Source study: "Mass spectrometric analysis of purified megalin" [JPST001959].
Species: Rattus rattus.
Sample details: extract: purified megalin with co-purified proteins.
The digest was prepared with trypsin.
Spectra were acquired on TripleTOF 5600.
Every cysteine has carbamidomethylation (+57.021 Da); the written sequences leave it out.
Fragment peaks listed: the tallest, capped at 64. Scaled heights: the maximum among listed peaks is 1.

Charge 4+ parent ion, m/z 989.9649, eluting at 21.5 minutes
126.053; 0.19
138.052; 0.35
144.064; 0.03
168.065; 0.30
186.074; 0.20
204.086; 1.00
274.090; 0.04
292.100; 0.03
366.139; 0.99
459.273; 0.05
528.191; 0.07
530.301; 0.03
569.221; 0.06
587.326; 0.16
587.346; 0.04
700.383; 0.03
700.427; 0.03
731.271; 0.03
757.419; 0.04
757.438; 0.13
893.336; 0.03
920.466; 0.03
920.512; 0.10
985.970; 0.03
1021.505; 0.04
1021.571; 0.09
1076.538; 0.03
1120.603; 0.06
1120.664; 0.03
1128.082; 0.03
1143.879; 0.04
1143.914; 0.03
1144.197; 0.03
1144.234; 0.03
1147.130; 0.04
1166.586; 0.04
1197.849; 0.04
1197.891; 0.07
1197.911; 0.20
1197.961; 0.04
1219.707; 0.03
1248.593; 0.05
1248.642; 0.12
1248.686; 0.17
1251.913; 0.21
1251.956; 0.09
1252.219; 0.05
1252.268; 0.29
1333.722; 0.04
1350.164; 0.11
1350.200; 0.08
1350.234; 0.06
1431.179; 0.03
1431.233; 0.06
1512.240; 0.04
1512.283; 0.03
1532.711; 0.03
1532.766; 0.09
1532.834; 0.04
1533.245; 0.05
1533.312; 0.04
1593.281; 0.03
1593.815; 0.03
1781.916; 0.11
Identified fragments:
y4: 459.27
y5 +A: 530.30
y6 +G: 587.33
y8 +GI: 757.44
y9 +Y: 920.51
y11 +VT: 1120.60
y13 +NV: 1333.72
y18^2+: 920.47
b15: 1593.82
oxonium HexNAc fragment: 144.06
oxonium HexNAc-2H2O: 168.07
oxonium HexNAc-H2O: 186.07
oxonium HexNAc: 204.09
oxonium HexHexNAc: 366.14
oxonium Hex2HexNAc: 528.19
Y1^2+: 1248.64
Y2^2+: 1350.16
Y3^2+: 1431.23
Y4^2+: 1512.24
Y5^2+: 1593.28
Candidate sequences:
1. IKPDGSNFTNVVTYGIGANGIR carrying about 1664 Da of N-glycan of unsettled composition: 90%
Precursor neutral mass: 3955.830 Da